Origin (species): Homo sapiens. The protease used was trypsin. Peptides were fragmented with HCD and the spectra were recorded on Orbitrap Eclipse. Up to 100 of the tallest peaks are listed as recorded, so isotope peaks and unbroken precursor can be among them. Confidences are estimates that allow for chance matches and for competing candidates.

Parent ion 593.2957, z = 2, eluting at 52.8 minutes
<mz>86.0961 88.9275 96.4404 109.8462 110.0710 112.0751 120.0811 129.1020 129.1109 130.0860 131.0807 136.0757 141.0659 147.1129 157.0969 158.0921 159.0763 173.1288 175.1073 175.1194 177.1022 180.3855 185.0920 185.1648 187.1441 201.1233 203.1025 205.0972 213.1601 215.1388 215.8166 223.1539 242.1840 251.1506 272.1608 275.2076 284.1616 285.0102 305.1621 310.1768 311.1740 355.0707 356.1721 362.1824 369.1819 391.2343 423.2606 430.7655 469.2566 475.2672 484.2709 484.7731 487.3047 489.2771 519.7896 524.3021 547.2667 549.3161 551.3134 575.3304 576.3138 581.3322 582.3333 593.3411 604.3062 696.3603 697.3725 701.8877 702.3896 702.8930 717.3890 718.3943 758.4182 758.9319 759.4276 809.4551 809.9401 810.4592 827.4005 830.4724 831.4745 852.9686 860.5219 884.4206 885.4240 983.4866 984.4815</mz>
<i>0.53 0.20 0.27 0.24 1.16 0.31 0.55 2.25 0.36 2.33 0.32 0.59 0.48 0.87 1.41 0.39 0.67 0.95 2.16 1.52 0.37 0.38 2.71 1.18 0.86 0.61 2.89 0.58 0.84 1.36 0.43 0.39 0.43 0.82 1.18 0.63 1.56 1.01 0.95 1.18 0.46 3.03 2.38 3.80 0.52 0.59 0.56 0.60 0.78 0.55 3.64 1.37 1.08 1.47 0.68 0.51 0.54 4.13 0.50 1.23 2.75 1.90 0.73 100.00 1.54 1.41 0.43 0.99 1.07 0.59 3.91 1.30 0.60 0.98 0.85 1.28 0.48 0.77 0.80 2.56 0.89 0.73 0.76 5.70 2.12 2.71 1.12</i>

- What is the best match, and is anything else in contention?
    TTVGMDGTLYK: confident

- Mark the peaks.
  L/I immonium at 86.0961; y1-H2O at 129.1020; y1-NH3 at 130.0860; Y immonium at 136.0757; y1 at 147.1129; a2 at 175.1073; b2-H2O at 185.0920; b2 at 203.1025; internal GTL at 272.1608; b3-H2O at 284.1616; y2 at 310.1768; y3 at 423.2606; y4 at 524.3021; y5 at 581.3322; y5 iso1 at 582.3333; y6 at 696.3603; y7 at 827.4005; y8 at 884.4206; y8 iso1 at 885.4240; y9 at 983.4866; y9 iso1 at 984.4815

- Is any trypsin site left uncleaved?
  No missed sites.

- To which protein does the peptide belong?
  Hexokinase HKDC1 (HKDC1, Q2TB90), residues 408 to 418.